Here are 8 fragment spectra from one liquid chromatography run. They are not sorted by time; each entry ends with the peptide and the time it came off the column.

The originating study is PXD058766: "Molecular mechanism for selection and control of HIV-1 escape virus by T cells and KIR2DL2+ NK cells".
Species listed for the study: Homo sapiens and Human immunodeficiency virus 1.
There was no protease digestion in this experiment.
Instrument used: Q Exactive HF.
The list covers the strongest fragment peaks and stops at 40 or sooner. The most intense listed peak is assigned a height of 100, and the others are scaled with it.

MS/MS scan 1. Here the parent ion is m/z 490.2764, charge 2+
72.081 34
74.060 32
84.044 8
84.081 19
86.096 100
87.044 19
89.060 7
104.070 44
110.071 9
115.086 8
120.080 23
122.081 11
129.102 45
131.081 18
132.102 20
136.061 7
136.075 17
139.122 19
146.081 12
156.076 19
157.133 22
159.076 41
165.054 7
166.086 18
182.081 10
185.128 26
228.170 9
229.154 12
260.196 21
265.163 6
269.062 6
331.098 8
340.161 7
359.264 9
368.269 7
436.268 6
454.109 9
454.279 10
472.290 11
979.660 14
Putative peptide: TGADYIVKI
Confidence in the match: confident
Fragment annotation: 86.096 -> immonium L/I, 159.076 -> b(2), 72.081 -> immonium V, 74.060 -> a(1), 260.196 -> y(2), 132.102 -> y(1), 84.081 -> immonium K-NH3, 131.081 -> a(2), 136.075 -> immonium Y, 359.264 -> y(3)
Eluted at 57.7 min

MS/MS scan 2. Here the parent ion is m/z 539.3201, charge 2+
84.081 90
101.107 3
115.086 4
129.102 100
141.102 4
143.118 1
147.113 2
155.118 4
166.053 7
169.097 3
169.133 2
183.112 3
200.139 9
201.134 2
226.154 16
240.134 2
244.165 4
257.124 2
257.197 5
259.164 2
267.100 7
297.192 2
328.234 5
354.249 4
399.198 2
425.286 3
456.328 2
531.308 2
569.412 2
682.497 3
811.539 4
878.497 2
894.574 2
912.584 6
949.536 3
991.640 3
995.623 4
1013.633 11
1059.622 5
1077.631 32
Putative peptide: KAKKIIETM[Oxidation]
Confidence in the match: confident
Fragment annotation: 84.081 -> immonium K-NH3, 1077.631 -> parent, 200.139 -> b(2), 267.100 -> y(2), 166.053 -> y(1), 912.584 -> b(8), 328.234 -> b(3), 811.539 -> b(7), 101.107 -> a(1), 183.112 -> b(2)-NH3, 682.497 -> b(6), 949.536 -> y(8), 456.328 -> b(4), 894.574 -> b(8)-H2O, 878.497 -> y(7), 569.412 -> b(5)
Eluted at 25.0 min

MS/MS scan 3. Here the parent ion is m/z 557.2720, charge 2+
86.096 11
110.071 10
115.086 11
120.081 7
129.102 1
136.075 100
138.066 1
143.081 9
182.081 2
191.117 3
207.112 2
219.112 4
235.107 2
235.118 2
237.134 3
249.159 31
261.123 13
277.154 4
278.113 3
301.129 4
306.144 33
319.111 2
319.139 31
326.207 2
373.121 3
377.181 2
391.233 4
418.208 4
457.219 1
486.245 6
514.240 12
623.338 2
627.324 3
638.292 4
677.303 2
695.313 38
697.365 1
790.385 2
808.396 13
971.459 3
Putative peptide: AAYIGGYVHY
Confidence in the match: confident
Fragment annotation: 136.075 -> immonium Y, 695.313 -> y(6), 306.144 -> b(3), 319.139 -> y(2), 249.159 -> int(YI-CO), 808.396 -> y(7), 86.096 -> immonium L/I, 115.086 -> a(2), 110.071 -> immonium H, 143.081 -> b(2), 277.154 -> int(YI), 638.292 -> y(5), 418.208 -> y(3), 301.129 -> y(2)-H2O, 971.459 -> y(8), 237.134 -> int(VH), 278.113 -> int(GGY), 235.107 -> int(AY), 207.112 -> int(AY-CO), 182.081 -> y(1), 377.181 -> int(GGYV), 457.219 -> int(GYVH)
Eluted at 55.6 min

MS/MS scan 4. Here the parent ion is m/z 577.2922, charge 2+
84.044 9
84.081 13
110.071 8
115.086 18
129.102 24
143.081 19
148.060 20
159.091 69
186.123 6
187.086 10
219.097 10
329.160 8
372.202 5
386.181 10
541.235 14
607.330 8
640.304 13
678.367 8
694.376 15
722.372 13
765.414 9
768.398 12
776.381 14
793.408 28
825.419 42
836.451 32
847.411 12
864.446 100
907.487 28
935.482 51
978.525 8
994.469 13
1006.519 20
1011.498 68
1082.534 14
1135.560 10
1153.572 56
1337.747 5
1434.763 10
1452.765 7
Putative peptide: AAWGKVGGHAAE
Confidence in the match: confident
Fragment annotation: 864.446 -> b(9), 159.091 -> immonium W, 1011.498 -> y(10), 1153.572 -> parent, 935.482 -> b(10), 825.419 -> y(9), 836.451 -> a(9), 907.487 -> a(10), 148.060 -> y(1), 1006.519 -> b(11), 143.081 -> b(2), 115.086 -> a(2), 1082.534 -> y(11), 541.235 -> y(6), 84.081 -> immonium K-NH3, 640.304 -> y(7), 994.469 -> y(10)-NH3, 847.411 -> b(9)-NH3, 768.398 -> y(8), 386.181 -> b(4), 219.097 -> y(2), 84.044 -> immonium E-H2O, 329.160 -> b(3), 978.525 -> a(11), 110.071 -> immonium H, 186.123 -> int(GK), 372.202 -> int(WGK)
Eluted at 33.5 min

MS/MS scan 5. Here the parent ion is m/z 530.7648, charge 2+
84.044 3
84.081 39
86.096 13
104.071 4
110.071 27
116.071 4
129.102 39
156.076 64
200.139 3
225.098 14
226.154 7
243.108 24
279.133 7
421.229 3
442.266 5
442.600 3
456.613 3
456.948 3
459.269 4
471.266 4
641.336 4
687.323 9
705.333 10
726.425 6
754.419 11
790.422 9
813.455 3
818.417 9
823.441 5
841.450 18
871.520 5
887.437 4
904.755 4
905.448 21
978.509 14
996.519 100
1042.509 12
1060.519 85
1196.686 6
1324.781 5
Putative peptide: RSNLSM[Oxidation]ISH
Confidence in the match: confident
Fragment annotation: 1060.519 -> parent, 156.076 -> y(1), 110.071 -> immonium H, 243.108 -> y(2), 905.448 -> b(8), 841.450 -> b(8)-CH4SO, 225.098 -> y(2)-H2O, 86.096 -> immonium L/I, 754.419 -> b(7)-CH4SO, 705.333 -> b(6), 790.422 -> a(7), 687.323 -> b(6)-H2O, 818.417 -> b(7), 887.437 -> b(8)-H2O, 471.266 -> b(4), 641.336 -> b(6)-CH4SO
Eluted at 29.2 min

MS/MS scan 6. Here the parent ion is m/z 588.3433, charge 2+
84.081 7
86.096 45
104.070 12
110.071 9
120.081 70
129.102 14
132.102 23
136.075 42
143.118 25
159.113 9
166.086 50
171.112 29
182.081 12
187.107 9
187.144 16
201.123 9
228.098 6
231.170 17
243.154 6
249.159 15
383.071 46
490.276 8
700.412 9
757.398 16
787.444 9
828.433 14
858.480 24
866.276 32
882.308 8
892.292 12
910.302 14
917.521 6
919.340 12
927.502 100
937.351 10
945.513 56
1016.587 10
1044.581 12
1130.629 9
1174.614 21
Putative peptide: VAYRPISASVL
Confidence in the match: confident
Fragment annotation: 927.502 -> b(9)-H2O, 945.513 -> b(9), 86.096 -> immonium L/I, 136.075 -> immonium Y, 171.112 -> b(2), 143.118 -> a(2), 858.480 -> b(8), 132.102 -> y(1), 231.170 -> y(2), 1044.581 -> b(10), 1016.587 -> a(10), 700.412 -> b(6), 787.444 -> b(7), 201.123 -> int(IS), 187.107 -> int(SV), 159.113 -> int(SV-CO), 490.276 -> b(4), 917.521 -> a(9)
Eluted at 57.2 min

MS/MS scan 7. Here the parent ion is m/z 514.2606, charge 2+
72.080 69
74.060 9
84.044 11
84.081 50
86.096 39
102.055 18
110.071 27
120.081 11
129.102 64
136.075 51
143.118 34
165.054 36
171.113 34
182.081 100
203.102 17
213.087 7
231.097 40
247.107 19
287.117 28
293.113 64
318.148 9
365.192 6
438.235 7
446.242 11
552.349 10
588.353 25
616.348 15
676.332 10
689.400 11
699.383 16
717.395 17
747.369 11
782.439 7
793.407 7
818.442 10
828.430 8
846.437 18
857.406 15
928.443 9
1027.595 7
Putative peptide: VAKM[Oxidation]GITEY
Confidence in the match: confident
Fragment annotation: 182.081 -> y(1), 72.080 -> immonium V, 293.113 -> y(2)-H2O, 136.075 -> immonium Y, 84.081 -> immonium K-NH3, 231.097 -> int(TE), 86.096 -> immonium L/I, 143.118 -> a(2), 171.113 -> b(2), 588.353 -> a(6), 102.055 -> immonium E, 846.437 -> b(8), 203.102 -> int(TE-CO), 717.395 -> b(7), 699.383 -> b(7)-H2O, 857.406 -> y(7), 616.348 -> b(6), 446.242 -> b(4), 689.400 -> a(7), 84.044 -> immonium E-H2O, 818.442 -> a(8), 552.349 -> b(6)-CH4SO, 318.148 -> int(M[Oxidation]GI), 928.443 -> y(8), 74.060 -> immonium T, 828.430 -> b(8)-H2O, 213.087 -> int(TE-H2O), 793.407 -> y(7)-CH4SO, 782.439 -> b(8)-CH4SO
Eluted at 37.7 min

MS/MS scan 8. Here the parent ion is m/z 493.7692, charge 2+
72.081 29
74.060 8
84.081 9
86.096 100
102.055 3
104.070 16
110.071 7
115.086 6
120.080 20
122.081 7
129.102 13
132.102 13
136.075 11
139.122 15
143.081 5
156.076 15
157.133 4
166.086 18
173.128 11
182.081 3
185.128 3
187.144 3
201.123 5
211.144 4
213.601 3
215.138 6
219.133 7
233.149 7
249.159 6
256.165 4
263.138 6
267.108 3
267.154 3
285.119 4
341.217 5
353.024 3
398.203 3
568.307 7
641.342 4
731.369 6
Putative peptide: AAIYAVLEH
Confidence in the match: confident
Fragment annotation: 86.096 -> immonium L/I, 72.081 -> immonium V, 156.076 -> y(1), 136.075 -> immonium Y, 110.071 -> immonium H, 568.307 -> y(5), 731.369 -> y(6), 115.086 -> a(2), 143.081 -> b(2), 157.133 -> int(AI-CO), 256.165 -> b(3), 285.119 -> y(2), 398.203 -> y(3), 102.055 -> immonium E, 267.108 -> y(2)-H2O, 185.128 -> int(AI)
Eluted at 58.3 min